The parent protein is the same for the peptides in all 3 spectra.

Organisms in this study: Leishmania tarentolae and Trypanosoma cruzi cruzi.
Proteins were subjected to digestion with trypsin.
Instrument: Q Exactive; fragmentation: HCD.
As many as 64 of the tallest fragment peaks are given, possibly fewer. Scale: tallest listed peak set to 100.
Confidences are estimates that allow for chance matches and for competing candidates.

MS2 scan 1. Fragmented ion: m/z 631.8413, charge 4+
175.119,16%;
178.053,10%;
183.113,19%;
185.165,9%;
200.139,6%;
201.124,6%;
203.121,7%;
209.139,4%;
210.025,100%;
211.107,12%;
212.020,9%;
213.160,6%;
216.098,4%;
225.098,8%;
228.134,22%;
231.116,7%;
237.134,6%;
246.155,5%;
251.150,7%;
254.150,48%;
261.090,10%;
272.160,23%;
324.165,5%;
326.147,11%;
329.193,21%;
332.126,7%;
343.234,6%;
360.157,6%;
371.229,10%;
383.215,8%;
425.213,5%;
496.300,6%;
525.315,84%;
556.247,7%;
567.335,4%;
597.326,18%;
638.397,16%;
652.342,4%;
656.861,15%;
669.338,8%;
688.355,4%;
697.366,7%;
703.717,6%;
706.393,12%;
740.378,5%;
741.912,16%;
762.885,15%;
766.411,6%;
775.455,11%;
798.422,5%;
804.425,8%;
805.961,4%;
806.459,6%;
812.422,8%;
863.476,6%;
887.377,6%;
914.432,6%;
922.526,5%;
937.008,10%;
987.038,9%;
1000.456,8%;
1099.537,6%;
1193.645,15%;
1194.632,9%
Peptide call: LNTSHVFDKAVFERELAALHAR
P(correct): 0.99
Not ruled out: none
Peak labels:
- y1, 175.12
- y2, 246.16
- y3, 383.22
- y4, 496.30
- y5, 567.34
- y11^2+, 656.86
- y12^2+, 706.39
- y13^2+, 741.91
- y14^2+, 805.96
- y15^2+, 863.48
- y16^2+, 937.01
- y18^3+, 703.72
- y20^3+, 766.41
- y21^3+, 804.43
- b2, 228.13
- b6, 652.34
- b8, 914.43
- b2-NH3, 211.11
- b11-H2O, 1194.63
- a2, 200.14
- SHV internal, 324.17
- TSH internal, 326.15
- TSHV internal, 425.21
- y14^2+ isotope, 806.46

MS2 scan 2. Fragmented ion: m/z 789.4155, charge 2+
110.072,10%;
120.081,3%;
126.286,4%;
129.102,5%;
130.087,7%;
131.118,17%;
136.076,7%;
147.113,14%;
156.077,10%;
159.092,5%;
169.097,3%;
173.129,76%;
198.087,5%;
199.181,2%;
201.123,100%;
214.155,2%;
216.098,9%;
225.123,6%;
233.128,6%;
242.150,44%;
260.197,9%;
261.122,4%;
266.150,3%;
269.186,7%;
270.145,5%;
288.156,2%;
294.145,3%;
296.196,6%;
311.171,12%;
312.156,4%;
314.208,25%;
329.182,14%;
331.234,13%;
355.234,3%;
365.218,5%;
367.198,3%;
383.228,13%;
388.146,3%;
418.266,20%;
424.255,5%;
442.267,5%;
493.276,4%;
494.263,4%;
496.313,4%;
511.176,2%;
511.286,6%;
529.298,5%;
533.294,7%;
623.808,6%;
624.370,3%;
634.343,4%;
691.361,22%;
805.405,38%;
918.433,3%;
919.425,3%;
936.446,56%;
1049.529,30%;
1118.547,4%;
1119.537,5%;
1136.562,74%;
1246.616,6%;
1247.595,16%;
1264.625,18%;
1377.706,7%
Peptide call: SLLQSLMNGTDSAIK
P(correct): 0.99
Not ruled out: none
Peak labels:
- y1, 147.11
- y2, 260.20
- y3, 331.23
- y4, 418.27
- y5, 533.29
- y6, 634.34
- y7, 691.36
- y8, 805.41
- y9, 936.45
- y10, 1049.53
- y11, 1136.56
- y12, 1264.63
- y13, 1377.71
- b2, 201.12
- b3, 314.21
- b4, 442.27
- b5, 529.30
- b12, 1247.60
- y1-H2O, 129.10
- y1-NH3, 130.09
- y9-H2O, 918.43
- y9-NH3, 919.43
- y11-H2O, 1118.55
- y11-NH3, 1119.54
- y12-H2O, 1246.62
- y12-H2O^2+, 623.81
- b3-H2O, 296.20
- b4-H2O, 424.26
- b5-H2O, 511.29
- b6-H2O, 624.37
- a2, 173.13
- QS-H2O internal, 198.09
- LQ-CO internal, 214.16
- QS internal, 216.10
- LQ internal, 242.15
- LQS-H2O internal, 311.17
- LQS internal, 329.18
- LLQ internal, 355.23
- NGTD internal, 388.15

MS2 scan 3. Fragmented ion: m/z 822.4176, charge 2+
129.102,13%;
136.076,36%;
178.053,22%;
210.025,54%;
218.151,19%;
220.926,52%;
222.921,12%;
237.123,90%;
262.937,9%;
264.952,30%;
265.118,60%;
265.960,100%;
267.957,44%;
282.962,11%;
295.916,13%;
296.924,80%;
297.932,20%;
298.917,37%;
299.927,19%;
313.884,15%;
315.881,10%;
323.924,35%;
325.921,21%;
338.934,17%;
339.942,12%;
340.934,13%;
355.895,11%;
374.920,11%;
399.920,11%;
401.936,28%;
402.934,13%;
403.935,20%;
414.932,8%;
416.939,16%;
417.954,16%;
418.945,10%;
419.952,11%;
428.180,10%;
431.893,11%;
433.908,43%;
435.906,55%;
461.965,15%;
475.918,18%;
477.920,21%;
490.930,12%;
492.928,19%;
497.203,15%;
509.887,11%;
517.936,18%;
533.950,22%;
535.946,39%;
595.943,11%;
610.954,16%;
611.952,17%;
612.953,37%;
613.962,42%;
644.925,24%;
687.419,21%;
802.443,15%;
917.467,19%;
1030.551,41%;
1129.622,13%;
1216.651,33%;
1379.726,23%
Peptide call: TYYSVLDDARIEAK
P(correct): 0.99
Not ruled out: none
Peak labels:
- y2, 218.15
- y6, 687.42
- y7, 802.44
- y8, 917.47
- y9, 1030.55
- y10, 1129.62
- y11, 1216.65
- y12, 1379.73
- b2, 265.12
- b3, 428.18
- y1-H2O, 129.10
- b4-H2O, 497.20
- a2, 237.12
- Y immonium, 136.08

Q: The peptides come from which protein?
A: Uncharacterized protein (LtaPh_2706400, A0A640KK59, Leishmania tarentolae).

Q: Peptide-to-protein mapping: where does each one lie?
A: LNTSHVFDKAVFERELAALHAR (204-225), SLLQSLMNGTDSAIK (447-461), TYYSVLDDARIEAK (816-829).

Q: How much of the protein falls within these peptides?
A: 6%, that is 51 of 891 residues.